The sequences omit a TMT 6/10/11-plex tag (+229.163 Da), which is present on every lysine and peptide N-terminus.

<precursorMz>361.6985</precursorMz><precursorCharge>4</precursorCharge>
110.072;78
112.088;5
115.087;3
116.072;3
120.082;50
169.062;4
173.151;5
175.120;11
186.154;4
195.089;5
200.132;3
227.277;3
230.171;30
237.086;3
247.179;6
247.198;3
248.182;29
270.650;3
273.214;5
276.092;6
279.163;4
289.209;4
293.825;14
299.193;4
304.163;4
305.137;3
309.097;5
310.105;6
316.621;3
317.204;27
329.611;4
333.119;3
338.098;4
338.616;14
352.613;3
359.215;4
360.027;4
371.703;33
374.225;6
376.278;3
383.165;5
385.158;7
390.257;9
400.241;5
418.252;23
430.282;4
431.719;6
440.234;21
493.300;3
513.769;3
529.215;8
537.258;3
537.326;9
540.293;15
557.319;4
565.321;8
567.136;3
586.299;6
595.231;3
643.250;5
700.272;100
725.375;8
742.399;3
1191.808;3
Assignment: STFHGQPRER
Confidence: 0.99
Matched intensity: 57%
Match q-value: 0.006
Protein: MAP/microtubule affinity-regulating kinase 3 (MARK3, P27448)
Position in protein: 563-572
Species: Homo sapiens
Precursor neutral mass: 1442.765 Da
Stretches of unproven order: G5-Q6, P7-R8
Fragment matches: [(110.072, "immonium H"), (112.088, "immonium R-NH3"), (120.082, "immonium F"), (175.120, "y1"), (195.089, "internal HG"), (230.171, "cleaved tag"), (270.650, "y4-NH3++"), (279.163, "y4++"), (289.209, "a1"), (293.825, "y7+++"), (304.163, "y2"), (317.204, "b1"), (371.703, "y6++"), (390.257, "a2"), (400.241, "b2-H2O"), (418.252, "b2"), (431.719, "y7-NH3++"), (440.234, "y7++"), (513.769, "y8++"), (537.326, "a3"), (540.293, "y4-NH3"), (557.319, "y4"), (565.321, "b3"), (725.375, "y6-NH3"), (742.399, "y6")]

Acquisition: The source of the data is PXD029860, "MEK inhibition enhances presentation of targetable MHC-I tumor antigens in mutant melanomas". Sample: Homo sapiens. The sample: strain: SK-MEL-28; material: melanoma cells. Peptides were generated by digestion with trypsin. Instrument and fragmentation method: Orbitrap Exploris 480, HCD.